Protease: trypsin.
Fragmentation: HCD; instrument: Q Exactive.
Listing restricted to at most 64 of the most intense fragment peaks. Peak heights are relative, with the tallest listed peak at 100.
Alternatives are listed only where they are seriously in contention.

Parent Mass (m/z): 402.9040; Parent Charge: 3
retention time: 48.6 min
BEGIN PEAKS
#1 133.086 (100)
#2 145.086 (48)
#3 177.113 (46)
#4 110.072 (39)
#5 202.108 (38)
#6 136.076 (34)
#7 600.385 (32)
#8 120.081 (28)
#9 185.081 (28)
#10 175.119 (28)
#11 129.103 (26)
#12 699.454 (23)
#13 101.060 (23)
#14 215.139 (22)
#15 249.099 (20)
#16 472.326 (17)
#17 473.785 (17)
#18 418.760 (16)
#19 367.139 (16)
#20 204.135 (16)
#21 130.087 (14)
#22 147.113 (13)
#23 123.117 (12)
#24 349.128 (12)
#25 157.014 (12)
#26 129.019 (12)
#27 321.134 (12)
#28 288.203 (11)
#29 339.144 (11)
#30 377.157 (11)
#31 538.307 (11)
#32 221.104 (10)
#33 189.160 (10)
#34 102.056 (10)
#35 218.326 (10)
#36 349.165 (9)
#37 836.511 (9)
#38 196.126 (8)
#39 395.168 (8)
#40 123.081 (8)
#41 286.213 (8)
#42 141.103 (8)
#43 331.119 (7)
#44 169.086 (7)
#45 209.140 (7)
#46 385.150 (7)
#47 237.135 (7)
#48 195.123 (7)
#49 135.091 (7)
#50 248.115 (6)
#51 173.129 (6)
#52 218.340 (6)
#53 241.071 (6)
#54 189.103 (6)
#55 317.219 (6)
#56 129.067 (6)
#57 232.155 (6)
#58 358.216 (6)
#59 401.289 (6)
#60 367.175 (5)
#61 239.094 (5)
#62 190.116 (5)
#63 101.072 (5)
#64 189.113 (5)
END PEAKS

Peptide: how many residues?
Length: 10 residues.

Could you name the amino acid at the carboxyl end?
R, that is, arginine.

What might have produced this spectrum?
LEQHVQALLR (almost certain, 99%)

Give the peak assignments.
y1 at 175.119, y2 at 288.203, y3 at 401.289, y4 at 472.326, y5 at 600.385, y6 at 699.454, y7 at 836.511, y7++ at 418.760, y9-H2O++ at 538.307, a2 at 215.139, internal EQH-H2O at 377.157, internal EQH at 395.168, immonium Q at 101.072, immonium E at 102.056, immonium H at 110.072

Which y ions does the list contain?
y1, y2, y3, y4, y5, y6 and y7.

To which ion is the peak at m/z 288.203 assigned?
m/z 288.203, ion y2, the last 2 residues (LR), charge 1+.